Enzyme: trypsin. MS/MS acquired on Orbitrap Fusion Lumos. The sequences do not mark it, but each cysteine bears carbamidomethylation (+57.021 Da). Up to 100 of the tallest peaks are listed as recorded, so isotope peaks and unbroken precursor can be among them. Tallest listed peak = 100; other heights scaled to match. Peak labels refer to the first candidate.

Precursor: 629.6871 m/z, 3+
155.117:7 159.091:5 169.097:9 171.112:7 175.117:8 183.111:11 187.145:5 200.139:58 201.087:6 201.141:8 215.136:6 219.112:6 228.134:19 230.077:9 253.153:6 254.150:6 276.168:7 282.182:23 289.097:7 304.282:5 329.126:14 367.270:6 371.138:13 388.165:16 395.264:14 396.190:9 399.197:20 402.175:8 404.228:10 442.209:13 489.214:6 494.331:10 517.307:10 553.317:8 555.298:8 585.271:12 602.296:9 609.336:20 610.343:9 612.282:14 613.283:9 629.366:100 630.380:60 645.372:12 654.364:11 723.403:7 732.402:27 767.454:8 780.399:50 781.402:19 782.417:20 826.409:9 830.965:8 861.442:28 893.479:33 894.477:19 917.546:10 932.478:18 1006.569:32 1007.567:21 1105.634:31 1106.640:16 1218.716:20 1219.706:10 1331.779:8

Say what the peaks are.
y3 = 399.197; y5 = 609.336; y7 = 780.399; y8 = 893.479; y9 = 1006.569; y10 = 1105.634; y10²⁺ = 553.317; y11 = 1218.716; y12 = 1331.779; b2 = 228.134; b3 = 388.165; b7 = 782.417; b3-NH3 = 371.138; a2 = 200.139; PA internal = 169.097; LG internal = 171.112; PAL internal = 282.182; CPA internal = 329.126; PALI internal = 395.264; LCPA internal = 442.209; PALIV internal = 494.331; a2 M+1 = 201.141; y5 M+1 = 610.343; y7 M+1 = 781.402; y8 M+1 = 894.477; y9 M+1 = 1007.567; y10 M+1 = 1106.640

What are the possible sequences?
NLCPALIVILGNPIHDK
Match probability: 99%

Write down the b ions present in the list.
b2, b3 and b7.

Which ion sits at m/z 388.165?
What appears at m/z 388.165 is b3, namely the first 3 residues (NLC), charge 1+.

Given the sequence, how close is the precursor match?
The m/z calculates to 629.6889, so the error is -2.8 ppm.

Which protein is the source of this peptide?
Brefeldin A-inhibited guanine nucleotide-exchange protein 3 (ARFGEF3, Q5TH69), residues 259 to 275.